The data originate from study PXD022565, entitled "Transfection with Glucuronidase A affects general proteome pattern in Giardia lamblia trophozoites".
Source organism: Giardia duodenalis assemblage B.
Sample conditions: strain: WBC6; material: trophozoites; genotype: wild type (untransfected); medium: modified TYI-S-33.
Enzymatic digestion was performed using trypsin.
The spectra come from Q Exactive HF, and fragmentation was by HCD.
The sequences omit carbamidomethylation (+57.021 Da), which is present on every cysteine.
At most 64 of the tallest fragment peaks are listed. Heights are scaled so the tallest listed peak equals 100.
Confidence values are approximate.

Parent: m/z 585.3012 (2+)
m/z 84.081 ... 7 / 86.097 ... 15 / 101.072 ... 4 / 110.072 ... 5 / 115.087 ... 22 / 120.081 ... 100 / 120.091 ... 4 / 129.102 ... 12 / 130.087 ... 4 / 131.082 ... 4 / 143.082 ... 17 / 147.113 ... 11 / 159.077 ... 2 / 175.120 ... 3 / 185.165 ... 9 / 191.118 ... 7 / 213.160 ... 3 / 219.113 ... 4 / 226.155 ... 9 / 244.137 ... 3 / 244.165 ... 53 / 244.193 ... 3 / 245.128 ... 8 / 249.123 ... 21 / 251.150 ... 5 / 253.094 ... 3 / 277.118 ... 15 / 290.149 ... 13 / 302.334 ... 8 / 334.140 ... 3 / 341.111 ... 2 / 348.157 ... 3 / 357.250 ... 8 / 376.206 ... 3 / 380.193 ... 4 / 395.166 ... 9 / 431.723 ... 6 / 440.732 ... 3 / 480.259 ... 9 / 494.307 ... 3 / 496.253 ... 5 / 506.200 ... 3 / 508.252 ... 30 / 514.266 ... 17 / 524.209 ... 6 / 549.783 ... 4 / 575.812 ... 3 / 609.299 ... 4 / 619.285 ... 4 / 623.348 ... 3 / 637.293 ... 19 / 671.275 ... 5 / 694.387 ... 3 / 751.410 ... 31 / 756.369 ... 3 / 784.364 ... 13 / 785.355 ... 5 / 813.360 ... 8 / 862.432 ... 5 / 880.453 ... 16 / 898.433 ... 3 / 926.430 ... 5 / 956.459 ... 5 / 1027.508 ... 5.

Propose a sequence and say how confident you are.
AAFEGAEHIPK (99%)

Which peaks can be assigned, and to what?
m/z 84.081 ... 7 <imm K-17> / 86.097 ... 15 <imm L/I> / 101.072 ... 4 <?> / 110.072 ... 5 <imm H> / 115.087 ... 22 <a2> / 120.081 ... 100 <imm F> / 120.091 ... 4 <?> / 129.102 ... 12 <y1-18> / 130.087 ... 4 <y1-17> / 131.082 ... 4 <?> / 143.082 ... 17 <b2> / 147.113 ... 11 <y1> / 159.077 ... 2 <?> / 175.120 ... 3 <?> / 185.165 ... 9 <?> / 191.118 ... 7 <int. AF-28> / 213.160 ... 3 <?> / 219.113 ... 4 <int. AF> / 226.155 ... 9 <y2-18> / 244.137 ... 3 <?> / 244.165 ... 53 <y2> / 244.193 ... 3 <?> / 245.128 ... 8 <?> / 249.123 ... 21 <int. FE-28> / 251.150 ... 5 <int. HI> / 253.094 ... 3 <?> / 277.118 ... 15 <int. FE> / 290.149 ... 13 <b3> / 302.334 ... 8 <?> / 334.140 ... 3 <int. FEG> / 341.111 ... 2 <?> / 348.157 ... 3 <int. AFE> / 357.250 ... 8 <y3> / 376.206 ... 3 <y7^2> / 380.193 ... 4 <int. EHI> / 395.166 ... 9 <int. GAEH> / 431.723 ... 6 <y8-18^2> / 440.732 ... 3 <y8^2> / 480.259 ... 9 <?> / 494.307 ... 3 <y4> / 496.253 ... 5 <?> / 506.200 ... 3 <?> / 508.252 ... 30 <?> / 514.266 ... 17 <y9^2> / 524.209 ... 6 <?> / 549.783 ... 4 <y10^2> / 575.812 ... 3 <?> / 609.299 ... 4 <?> / 619.285 ... 4 <?> / 623.348 ... 3 <y5> / 637.293 ... 19 <?> / 671.275 ... 5 <?> / 694.387 ... 3 <y6> / 751.410 ... 31 <y7> / 756.369 ... 3 <?> / 784.364 ... 13 <?> / 785.355 ... 5 <a8> / 813.360 ... 8 <b8> / 862.432 ... 5 <y8-18> / 880.453 ... 16 <y8> / 898.433 ... 3 <?> / 926.430 ... 5 <b9> / 956.459 ... 5 <?> / 1027.508 ... 5 <y9>.

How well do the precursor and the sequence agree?
Compared with the calculated m/z (585.3011), the error amounts to +0.1 ppm.

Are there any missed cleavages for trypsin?
Zero missed sites.

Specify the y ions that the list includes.
y1, y2, y3, y4, y5, y6, y7, y8, y9 and y10.